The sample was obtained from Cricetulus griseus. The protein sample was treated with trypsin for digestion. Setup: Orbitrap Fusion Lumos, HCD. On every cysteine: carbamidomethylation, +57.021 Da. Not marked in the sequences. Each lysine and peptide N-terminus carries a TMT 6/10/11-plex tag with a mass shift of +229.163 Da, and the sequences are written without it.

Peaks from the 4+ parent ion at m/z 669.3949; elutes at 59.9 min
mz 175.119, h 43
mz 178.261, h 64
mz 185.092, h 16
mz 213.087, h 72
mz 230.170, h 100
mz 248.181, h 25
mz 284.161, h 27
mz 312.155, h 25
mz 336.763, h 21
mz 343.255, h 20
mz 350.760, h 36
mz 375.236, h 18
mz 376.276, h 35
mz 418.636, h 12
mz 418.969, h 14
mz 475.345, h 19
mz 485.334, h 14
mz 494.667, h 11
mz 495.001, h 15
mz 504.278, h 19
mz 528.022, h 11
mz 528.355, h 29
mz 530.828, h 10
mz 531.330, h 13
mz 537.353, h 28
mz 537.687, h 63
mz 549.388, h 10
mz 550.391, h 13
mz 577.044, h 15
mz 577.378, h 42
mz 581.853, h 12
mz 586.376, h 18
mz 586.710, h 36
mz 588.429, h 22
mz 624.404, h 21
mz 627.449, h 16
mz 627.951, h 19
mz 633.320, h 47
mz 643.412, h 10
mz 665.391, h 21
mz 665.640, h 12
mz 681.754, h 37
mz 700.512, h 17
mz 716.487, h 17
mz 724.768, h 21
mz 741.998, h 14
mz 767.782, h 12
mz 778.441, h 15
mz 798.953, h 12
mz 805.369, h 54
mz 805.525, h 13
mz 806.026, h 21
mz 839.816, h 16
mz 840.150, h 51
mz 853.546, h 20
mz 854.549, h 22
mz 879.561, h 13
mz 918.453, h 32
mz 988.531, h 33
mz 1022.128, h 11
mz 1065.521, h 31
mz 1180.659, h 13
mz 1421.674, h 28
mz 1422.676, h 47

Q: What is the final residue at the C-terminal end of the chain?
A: R, arginine.

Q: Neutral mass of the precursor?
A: First m/z − 1.00728, then × 4: 2673.550 Da.

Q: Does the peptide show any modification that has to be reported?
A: No reportable modification.

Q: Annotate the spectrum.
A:
175.12,y1
375.24,y3
504.28,y4
633.32,y5
805.37,y7
918.45,y8
1065.52,y9
1421.67,y12
343.26,b1
700.51,b2
350.76,b2++
627.45,b5++
418.64,b5+++
494.67,b7+++
805.53,b8++
537.35,b8+++
586.38,b9+++
230.17,whole tag
418.97,b5+++ isotope
495.00,b7+++ isotope
586.71,b9+++ isotope
627.95,b5++ isotope
806.03,b8++ isotope
1422.68,y12 isotope

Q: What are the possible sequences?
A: LKPVKPMQFLGDEETVR
Estimated confidence: confident, 99%

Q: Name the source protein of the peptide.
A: Phosphoglycerate mutase (Pgam1, A0A8C2QCM0), residues 224 to 240 (shared; other genes: 1).

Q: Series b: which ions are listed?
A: b1, b2, b5, b7, b8 and b9.